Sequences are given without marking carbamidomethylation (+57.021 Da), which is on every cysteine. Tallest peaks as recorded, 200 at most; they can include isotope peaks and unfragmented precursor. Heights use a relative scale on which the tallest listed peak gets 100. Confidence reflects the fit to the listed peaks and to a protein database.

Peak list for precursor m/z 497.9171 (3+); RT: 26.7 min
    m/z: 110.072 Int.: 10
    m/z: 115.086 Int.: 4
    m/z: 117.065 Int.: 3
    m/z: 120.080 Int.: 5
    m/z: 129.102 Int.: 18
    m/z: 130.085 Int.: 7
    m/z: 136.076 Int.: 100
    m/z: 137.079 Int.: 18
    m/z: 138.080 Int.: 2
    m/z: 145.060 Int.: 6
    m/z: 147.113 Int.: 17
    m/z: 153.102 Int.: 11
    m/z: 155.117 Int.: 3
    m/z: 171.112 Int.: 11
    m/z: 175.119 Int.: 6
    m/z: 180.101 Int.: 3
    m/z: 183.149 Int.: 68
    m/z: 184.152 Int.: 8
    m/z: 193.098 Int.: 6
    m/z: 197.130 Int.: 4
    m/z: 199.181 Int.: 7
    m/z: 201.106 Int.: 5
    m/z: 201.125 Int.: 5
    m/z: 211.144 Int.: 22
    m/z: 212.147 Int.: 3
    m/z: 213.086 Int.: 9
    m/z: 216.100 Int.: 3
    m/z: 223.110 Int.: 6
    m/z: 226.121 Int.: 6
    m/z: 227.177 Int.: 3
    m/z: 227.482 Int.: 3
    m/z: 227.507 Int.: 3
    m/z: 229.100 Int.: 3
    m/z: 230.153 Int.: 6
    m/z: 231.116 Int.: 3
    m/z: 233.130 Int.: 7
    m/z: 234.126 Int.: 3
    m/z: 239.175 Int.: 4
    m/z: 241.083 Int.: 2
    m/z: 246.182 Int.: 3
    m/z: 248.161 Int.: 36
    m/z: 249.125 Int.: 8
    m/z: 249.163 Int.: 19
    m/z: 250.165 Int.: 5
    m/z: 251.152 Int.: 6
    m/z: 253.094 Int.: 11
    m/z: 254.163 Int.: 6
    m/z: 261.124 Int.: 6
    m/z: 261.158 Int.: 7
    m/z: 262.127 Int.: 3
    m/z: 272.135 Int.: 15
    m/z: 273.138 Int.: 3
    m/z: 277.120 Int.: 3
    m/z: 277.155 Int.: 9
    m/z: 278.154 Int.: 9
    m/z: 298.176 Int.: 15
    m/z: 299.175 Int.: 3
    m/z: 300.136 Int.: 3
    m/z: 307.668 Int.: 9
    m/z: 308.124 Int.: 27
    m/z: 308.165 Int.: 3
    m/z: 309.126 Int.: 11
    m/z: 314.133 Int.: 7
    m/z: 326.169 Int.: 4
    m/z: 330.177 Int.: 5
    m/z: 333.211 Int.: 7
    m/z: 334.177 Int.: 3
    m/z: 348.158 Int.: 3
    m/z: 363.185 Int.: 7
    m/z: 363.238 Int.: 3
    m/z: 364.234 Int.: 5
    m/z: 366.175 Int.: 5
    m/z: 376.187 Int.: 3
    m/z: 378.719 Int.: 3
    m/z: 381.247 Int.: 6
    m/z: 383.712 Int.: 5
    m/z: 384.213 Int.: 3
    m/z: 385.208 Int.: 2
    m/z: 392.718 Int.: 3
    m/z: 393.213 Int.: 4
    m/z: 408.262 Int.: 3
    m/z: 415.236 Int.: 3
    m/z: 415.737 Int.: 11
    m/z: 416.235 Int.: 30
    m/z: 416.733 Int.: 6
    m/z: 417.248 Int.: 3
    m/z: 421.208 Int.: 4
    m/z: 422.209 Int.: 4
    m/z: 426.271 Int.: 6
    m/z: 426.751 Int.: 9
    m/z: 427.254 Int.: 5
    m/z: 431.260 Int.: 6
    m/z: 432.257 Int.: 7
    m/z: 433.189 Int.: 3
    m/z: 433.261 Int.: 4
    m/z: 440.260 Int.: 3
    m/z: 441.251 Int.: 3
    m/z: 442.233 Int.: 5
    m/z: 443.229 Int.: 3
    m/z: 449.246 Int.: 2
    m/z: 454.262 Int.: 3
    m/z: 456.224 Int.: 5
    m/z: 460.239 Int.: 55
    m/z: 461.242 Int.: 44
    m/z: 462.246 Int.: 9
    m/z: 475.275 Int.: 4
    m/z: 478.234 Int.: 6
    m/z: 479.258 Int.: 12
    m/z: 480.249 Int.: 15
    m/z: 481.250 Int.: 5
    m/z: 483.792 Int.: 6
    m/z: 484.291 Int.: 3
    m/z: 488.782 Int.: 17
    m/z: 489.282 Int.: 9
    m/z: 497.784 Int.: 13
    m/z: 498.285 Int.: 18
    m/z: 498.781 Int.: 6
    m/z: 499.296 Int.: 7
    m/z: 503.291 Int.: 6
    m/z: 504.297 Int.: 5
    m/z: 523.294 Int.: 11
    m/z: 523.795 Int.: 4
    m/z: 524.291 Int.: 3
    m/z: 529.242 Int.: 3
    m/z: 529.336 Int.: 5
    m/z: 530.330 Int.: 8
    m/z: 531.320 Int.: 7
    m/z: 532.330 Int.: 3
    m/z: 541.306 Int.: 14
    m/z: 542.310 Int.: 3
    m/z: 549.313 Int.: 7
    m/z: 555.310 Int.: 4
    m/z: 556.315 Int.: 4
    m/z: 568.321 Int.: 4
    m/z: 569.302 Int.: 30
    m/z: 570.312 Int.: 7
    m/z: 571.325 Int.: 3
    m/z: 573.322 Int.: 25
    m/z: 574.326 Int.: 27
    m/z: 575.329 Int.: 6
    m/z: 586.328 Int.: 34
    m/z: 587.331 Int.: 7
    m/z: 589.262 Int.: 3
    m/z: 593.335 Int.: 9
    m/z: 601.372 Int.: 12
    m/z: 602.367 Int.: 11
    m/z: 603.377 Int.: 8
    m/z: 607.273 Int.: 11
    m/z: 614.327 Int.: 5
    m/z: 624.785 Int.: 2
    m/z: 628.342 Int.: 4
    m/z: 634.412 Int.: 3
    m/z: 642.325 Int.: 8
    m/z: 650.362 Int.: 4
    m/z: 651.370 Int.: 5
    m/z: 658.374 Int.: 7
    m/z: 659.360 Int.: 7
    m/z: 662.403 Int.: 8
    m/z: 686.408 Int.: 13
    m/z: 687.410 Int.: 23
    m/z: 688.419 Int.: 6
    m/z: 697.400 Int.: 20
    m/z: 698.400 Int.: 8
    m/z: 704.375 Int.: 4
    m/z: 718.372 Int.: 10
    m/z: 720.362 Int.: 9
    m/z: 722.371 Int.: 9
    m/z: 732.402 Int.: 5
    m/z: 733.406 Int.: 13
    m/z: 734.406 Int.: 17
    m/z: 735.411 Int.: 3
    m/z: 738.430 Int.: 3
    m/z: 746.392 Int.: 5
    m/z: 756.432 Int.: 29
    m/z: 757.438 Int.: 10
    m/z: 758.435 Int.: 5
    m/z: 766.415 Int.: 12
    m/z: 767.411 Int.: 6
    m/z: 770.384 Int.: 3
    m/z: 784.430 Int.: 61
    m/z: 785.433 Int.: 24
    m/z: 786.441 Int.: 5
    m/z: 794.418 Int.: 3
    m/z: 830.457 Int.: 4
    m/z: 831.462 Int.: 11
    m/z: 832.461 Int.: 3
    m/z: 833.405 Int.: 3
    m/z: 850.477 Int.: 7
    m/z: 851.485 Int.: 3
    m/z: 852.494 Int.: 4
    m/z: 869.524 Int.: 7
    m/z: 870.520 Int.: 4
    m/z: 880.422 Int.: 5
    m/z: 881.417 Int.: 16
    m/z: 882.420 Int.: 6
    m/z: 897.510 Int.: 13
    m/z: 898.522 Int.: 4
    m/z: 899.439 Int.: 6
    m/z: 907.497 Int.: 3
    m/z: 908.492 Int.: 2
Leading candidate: LLHDYQELM(+15.99)SVK
Estimated probability: 90%
Chemical formula: C66H106N16O21S
Precursor mass error: -9.7 ppm
Bonds covered: 10 of 11
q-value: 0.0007
Observed mass: 1490.729 Da
Fragment annotation: 147.113 is y1 +K | 246.182 is y2 +V | 333.211 is y3 +S | 480.249 is y4 +M(+15.99) | 593.335 is y5 +L | 722.371 is y6 +E | 227.177 is b2 +LL | 364.234 is b3 +H | 479.258 is b4 +D | 642.325 is b5 +Y | 770.384 is b6 +Q | 899.439 is b7 +E | 129.102 is y1-H2O | 130.085 is y1-NH3 | 529.336 is y5-CH4SO | 658.374 is y6-CH4SO | 704.375 is y6-H2O | 786.441 is y7-CH4SO | 833.405 is y7-NH3 | 624.785 is y10-NH3^2 | 881.417 is b7-H2O | 199.181 is a2 | 614.327 is a5 | 110.072 is immonium H | 136.076 is immonium Y | 137.079 is immonium Y+i | 481.250 is y4+i | 882.420 is b7-H2O+i

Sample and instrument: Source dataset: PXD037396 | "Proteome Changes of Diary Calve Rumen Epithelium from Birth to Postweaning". The analysed material came from Bos taurus. The sample: strain: Holstein; material: rumen epithelium. The peptides come from proteins digested with trypsin. Note that the data were acquired on Q Exactive HF with HCD fragmentation.